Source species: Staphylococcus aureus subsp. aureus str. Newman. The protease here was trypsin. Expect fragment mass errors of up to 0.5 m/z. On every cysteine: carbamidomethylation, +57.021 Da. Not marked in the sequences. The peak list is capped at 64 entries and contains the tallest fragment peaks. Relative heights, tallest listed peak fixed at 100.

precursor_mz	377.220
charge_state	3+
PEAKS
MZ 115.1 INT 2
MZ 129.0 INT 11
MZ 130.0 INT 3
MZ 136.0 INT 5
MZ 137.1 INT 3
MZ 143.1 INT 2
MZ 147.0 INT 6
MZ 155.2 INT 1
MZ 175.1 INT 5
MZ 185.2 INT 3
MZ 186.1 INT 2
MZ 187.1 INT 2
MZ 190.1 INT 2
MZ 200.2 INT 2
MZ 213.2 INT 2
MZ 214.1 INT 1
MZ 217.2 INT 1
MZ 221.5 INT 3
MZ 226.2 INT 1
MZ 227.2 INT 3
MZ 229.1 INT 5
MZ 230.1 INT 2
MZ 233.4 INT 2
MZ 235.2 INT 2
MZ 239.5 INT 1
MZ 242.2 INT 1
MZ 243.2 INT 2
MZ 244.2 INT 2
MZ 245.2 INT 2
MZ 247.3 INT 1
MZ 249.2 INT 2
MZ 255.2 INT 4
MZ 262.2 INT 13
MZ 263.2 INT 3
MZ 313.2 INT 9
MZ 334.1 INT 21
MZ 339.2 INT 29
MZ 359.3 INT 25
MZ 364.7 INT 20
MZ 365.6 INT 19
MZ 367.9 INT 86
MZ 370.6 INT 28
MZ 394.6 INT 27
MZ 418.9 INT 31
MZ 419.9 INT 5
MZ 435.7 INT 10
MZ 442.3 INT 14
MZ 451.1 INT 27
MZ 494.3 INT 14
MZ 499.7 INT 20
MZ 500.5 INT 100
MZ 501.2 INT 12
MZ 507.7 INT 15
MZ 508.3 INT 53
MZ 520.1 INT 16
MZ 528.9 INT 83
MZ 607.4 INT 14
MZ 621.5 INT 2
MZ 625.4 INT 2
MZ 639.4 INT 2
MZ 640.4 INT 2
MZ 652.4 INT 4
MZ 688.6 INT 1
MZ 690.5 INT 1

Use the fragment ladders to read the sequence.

A neutral mass of 1128.638 Da follows from the precursor at m/z 377.220 with charge 3+.

y ladder from the C-terminus, baseline water + proton = 19.018:
y 185.2: +166.2 = a gap (residues unknown)
y 313.2: +128.0 = K/Q
y 442.3: +129.1 = E
y 652.4: +210.1 = possibly L/I + P
Intact peptide (MH+) less the final y ion: 477.2 = a gap (residues unknown)

The b series goes from the N-terminus, and its starting value is a proton (1.007):
b 115.1: +114.1 = a mass that would fit N, or G + G
b 229.1: +114.0 = N

Joining the ladders at b 229.1 and y 652.4: 249.2 = a gap (residues unknown)

So far the sequence reads [gap 114.1]N[gap 249.2][gap 210.1]E(K/Q)[gap 166.2], with masses in place of the unread parts.

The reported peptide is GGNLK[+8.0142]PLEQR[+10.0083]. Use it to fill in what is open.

114.1 = GG (calculated 114.043)
249.2 = LK[+8.0142] (calculated 249.193)
210.1 = PL (calculated 210.137)
166.2 = R[+10.0083] (calculated 166.109)
The whole peptide comes to 1128.637 Da, against 1128.638 measured.

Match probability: 0.99
Ions assigned: b2 at 115.1, y1 at 185.2, b3 at 229.1, y2 at 313.2, y6²⁺ at 394.6, y3 at 442.3, y7²⁺ at 451.1, y8²⁺ at 508.3, y5 at 652.4